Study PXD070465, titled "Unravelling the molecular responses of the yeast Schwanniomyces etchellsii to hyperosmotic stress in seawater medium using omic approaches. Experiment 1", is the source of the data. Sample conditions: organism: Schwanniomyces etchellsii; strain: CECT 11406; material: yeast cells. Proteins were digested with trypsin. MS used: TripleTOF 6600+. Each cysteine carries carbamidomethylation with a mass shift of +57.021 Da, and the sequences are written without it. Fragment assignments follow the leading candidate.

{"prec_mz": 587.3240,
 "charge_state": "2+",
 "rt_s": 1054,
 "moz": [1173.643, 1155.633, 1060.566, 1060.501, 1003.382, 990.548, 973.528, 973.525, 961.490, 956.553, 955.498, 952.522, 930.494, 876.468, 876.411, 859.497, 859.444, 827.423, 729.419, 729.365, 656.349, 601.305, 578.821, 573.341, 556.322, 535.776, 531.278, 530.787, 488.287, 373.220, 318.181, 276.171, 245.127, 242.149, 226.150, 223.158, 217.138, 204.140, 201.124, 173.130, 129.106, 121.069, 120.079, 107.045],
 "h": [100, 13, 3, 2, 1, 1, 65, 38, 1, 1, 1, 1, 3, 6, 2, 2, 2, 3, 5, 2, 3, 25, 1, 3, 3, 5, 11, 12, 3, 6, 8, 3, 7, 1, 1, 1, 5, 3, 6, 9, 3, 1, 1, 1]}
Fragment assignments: y3 (318.18) | y5 (601.31) | y6 (729.42) | y7 (876.47) | y8 (973.53) | y9 (1060.57) | y9++ (530.79) | b2 (201.12) | b5 (573.34) | y7-NH3 (859.44) | b5-NH3 (556.32) | b8-H2O (952.52) | a2 (173.13) | p-NH3++ (578.82) | p (1173.64) | imm(F) (120.08)
First choice: LSPFKPWNGK
Certainty: 99%
Other candidates: n/a
Modifications: none; Observed mass: 1172.633 Da